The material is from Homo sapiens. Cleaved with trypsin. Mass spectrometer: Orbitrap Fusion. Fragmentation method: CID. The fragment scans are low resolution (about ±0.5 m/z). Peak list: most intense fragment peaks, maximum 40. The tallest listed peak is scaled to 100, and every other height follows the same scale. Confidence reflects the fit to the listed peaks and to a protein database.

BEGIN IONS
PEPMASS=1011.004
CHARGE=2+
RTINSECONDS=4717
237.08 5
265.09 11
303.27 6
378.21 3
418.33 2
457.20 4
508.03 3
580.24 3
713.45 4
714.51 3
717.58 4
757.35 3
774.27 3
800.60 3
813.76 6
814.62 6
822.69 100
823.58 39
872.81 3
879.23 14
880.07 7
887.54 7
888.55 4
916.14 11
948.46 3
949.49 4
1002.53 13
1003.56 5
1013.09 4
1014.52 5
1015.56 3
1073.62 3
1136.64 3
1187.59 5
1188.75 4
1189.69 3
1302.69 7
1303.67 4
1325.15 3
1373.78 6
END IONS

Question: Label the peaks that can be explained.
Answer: 303.27 = y2 +KR, 418.33 = y3 +D, 713.45 = y6 +PVV, 800.60 = y7 +S, 887.54 = y8 +S, 1073.62 = y10 +AD, 1187.59 = y11 +N, 1302.69 = y12 +D, 717.58 = y13^2+ +M, 822.69 = y15^2+ +PL, 879.23 = y16^2+ +I, 265.09 = b2 +TY, 378.21 = b3 +I, 948.46 = b8, 457.20 = b4-H2O, 237.08 = a2, 888.55 = y8 13C, 1188.75 = y11 13C, 1303.67 = y12 13C

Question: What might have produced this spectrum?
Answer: TYIPLMDNADSSPVVDKR
Match confidence: 0.99

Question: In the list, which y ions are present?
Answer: y2, y3, y6, y7, y8, y10, y11, y12, y13, y15 and y16.

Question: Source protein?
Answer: Kinectin (KTN1, Q86UP2), residues 232 to 249.